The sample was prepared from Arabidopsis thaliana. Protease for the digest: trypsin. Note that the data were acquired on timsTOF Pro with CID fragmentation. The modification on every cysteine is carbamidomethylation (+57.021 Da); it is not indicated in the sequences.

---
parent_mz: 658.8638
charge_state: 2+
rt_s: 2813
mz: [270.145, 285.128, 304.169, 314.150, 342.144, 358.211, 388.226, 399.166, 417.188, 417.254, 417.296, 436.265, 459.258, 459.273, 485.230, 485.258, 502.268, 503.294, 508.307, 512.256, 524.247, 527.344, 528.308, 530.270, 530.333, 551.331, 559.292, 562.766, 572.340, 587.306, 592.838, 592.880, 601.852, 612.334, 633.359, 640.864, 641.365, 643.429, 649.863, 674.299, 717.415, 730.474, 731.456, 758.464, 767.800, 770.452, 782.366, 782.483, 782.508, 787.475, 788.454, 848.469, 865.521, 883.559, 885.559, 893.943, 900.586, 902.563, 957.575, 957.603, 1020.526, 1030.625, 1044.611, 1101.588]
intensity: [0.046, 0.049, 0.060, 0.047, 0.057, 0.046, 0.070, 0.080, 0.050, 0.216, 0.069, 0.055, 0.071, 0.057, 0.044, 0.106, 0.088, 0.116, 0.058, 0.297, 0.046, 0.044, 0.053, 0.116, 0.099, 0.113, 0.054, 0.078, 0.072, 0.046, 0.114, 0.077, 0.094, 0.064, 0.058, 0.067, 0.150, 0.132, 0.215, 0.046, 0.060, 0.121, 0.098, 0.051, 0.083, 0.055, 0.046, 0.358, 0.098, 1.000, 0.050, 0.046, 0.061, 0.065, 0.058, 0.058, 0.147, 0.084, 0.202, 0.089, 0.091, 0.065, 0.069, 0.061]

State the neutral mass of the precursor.
(m/z − 1.00728) × 2 = 1315.713 Da.

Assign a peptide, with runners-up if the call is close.
GGTGSGLGSLLLER
Certainty: secure, 99%

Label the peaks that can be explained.
787.475 is y7 | 512.256 is b7-H2O | 417.254 is y3 | 649.863 is parent-H2O(2+) | 957.575 is y9 | 643.429 is y5 | 530.270 is b7 | 592.838 is y12-H2O(2+) | 551.331 is y11(2+) | 530.333 is y4 | 601.852 is y12(2+) | 502.268 is a7 | 399.166 is b6-H2O | 1044.611 is y10 | 304.169 is y2 | 342.144 is b5-H2O | 770.452 is y7-NH3 | 674.299 is b9

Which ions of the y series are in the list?
y2, y3, y4, y5, y7, y9, y10, y11 and y12.

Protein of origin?
Tubulin alpha-2 chain (TUBA2, B9DGT7), residues 143 to 156 (shared; other genes: 7).

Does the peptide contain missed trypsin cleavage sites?
No, none.

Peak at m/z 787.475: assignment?
What appears at m/z 787.475 is y7, namely the last 7 residues (GSLLLER), charge 1+.